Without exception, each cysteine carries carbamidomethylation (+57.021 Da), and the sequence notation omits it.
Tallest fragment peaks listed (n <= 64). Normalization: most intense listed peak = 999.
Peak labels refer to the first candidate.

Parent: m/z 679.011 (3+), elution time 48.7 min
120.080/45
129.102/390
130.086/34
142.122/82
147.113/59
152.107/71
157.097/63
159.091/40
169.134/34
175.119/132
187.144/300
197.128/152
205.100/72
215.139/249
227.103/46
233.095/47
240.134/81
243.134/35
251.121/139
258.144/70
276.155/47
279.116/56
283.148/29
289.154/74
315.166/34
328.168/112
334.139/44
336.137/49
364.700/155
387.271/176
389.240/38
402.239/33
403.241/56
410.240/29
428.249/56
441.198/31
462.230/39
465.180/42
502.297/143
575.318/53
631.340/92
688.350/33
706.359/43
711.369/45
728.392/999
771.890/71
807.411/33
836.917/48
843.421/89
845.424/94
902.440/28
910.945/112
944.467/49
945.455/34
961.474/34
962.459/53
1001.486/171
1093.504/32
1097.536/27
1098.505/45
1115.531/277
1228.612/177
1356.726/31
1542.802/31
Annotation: y1 = 175.119, y3 = 387.271, y4 = 502.297, y5 = 631.340, y6 = 728.392, y6(2+) = 364.700, y7 = 843.421, y8 = 944.467, y9 = 1001.486, y10 = 1115.531, y11 = 1228.612, y14(2+) = 771.890, y15(2+) = 845.424, y16(2+) = 910.945, y17(2+) = 961.474, b2 = 215.139, b7 = 807.411, y6-17 = 711.369, y10-17 = 1098.505, y15-17(2+) = 836.917, y16-17(2+) = 902.440, b2-18 = 197.128, b3-18 = 328.168, a2 = 187.144, int. TM-28 = 205.100, int. PE = 227.103, int. TM = 233.095, int. EK-18 = 240.134, int. MF-28 = 251.121, int. EK = 258.144, int. MF = 279.116, int. GEK = 315.166, int. FGE = 334.139, int. MFG = 336.137, int. GEKL = 428.249, int. PEDV = 441.198, int. MFGE = 465.180, Imm-F = 120.080
Assignment: LTMFGEKLNGTDPEDVIR 99%
Mods: none; Share of listed intensity explained: 76%; Observed mass: 2034.011 Da

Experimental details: The biological source of the sample is Homo sapiens. The sample: clinical group: histologically normal; time: fetal; material: heart; extract: basic reversed-phase peptide fractionation; method: basic reversed-phase fractionation, LTQ Orbitrap Elite; fraction: 08. Acquired with HCD fragmentation.